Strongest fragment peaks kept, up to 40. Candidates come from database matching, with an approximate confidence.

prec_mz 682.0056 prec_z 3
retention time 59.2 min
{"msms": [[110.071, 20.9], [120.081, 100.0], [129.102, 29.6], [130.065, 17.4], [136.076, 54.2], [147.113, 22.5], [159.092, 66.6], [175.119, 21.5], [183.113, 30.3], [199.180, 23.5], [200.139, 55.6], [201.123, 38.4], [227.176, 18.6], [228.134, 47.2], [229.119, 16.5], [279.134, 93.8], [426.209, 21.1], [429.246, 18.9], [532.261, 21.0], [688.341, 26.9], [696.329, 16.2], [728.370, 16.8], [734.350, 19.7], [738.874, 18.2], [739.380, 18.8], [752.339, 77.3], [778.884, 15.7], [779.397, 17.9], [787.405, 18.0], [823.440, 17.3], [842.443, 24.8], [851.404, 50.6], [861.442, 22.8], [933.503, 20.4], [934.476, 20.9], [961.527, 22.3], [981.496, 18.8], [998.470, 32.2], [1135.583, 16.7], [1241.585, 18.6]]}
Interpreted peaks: {"147.11": "y1", "532.26": "y4", "752.34": "y6", "851.40": "y7", "426.21": "y7(2+)", "998.47": "y8", "1241.59": "y10", "728.37": "y12(2+)", "778.88": "y13(2+)", "228.13": "b2", "129.10": "y1-H2O", "688.34": "y6-CH4SO", "934.48": "y8-CH4SO", "842.44": "b8-H2O", "200.14": "a2", "110.07": "imm. H", "120.08": "imm. F", "136.08": "imm. Y", "159.09": "imm. W"}
Proposed peptides: {"QVLM[Oxidation]TTLGWFVGYHM[Oxidation]TK": "near certain"}
Modified residues: oxidation on M4 and oxidation on M15; Formula: C94H142N22O25S2; Calculated mass: 2042.9958 Da; Precursor mass error: -0.4 ppm; Neutral mass: 2042.995 Da

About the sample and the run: The sample was obtained from Scophthalmus maximus. Sample details: material: liver lipid droplets; time: 48 hours post-injection; treatment: PBS injection (control). Enzymatic digestion was performed using trypsin. Fragment spectra were generated by HCD and measured on Q Exactive HF.